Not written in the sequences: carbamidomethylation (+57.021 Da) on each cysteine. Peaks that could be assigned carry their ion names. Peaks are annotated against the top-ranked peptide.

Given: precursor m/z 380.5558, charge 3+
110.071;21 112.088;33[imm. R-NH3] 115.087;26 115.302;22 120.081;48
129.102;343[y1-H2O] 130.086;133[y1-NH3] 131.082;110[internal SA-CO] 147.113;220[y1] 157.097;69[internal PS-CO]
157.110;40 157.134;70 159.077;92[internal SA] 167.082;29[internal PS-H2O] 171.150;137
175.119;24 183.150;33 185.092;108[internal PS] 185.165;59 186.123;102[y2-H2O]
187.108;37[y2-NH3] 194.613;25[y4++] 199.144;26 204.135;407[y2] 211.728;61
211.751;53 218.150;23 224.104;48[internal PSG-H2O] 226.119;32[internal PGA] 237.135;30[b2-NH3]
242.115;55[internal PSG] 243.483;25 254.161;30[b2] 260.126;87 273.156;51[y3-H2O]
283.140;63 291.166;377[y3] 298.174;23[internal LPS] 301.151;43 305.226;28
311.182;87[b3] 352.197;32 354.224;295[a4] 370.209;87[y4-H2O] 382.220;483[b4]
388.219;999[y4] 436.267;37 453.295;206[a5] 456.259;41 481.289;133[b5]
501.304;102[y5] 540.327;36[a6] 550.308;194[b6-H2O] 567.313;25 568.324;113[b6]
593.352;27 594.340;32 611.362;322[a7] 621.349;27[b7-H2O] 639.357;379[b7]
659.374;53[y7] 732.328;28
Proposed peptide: RPGAVSALPSGK
Confidence in the match: firm, 99%
Alternative assignments: -
Modified residues: none | Molecular formula: C49H86N16O15 | Cleavages seen: 10 of 11 | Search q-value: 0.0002 | Source protein: DUF3106 domain-containing protein (H16_A1032, Q0KCU7) | Species: Cupriavidus necator | Observed mass: 1138.646 Da | Order not shown by the fragments: R1-P2

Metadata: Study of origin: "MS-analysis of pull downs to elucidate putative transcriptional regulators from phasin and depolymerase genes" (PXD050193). The sample comes from Cupriavidus necator H16. Sample details: strain: Re2058/pCB113 (derived from H16); material: promoter pull-down eluate from crude protein extract; medium: mineral salts medium with canola oil and urea; treatment: promoter DNA pull-down. Digest: trypsin. The mass spectrometer used for acquisition was Q Exactive HF. Fragments with a clear isotope pattern were recalculated as singly charged ions.